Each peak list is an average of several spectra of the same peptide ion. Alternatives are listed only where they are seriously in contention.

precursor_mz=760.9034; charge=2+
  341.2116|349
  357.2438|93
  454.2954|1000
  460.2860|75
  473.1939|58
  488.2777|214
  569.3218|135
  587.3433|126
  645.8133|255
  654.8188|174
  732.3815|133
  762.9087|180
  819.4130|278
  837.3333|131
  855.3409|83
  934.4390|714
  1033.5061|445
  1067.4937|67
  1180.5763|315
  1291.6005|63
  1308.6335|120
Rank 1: LVQFVDSYDPPIK (99%)
Cleavages seen: 9 of 12
Order not fixed by the main ion series: L1-V2, P11-K13
Peak assignments: 357.2438 (y3 +PIK), 454.2954 (y4 +P), 569.3218 (y5 +D), 732.3815 (y6 +Y), 819.4130 (y7 +S), 934.4390 (y8 +D), 1033.5061 (y9 +V), 1180.5763 (y10 +F), 1308.6335 (y11 +Q), 654.8188 (y11²⁺), 341.2116 (b3 +LVQ), 488.2777 (b4 +F), 587.3433 (b5 +V), 1067.4937 (b9), 1291.6005 (y11-NH3), 645.8133 (y11-H2O²⁺), 460.2860 (a4), 473.1939 (int YDPP)

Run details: The material is from Zea mays. Ions fragmented via CID.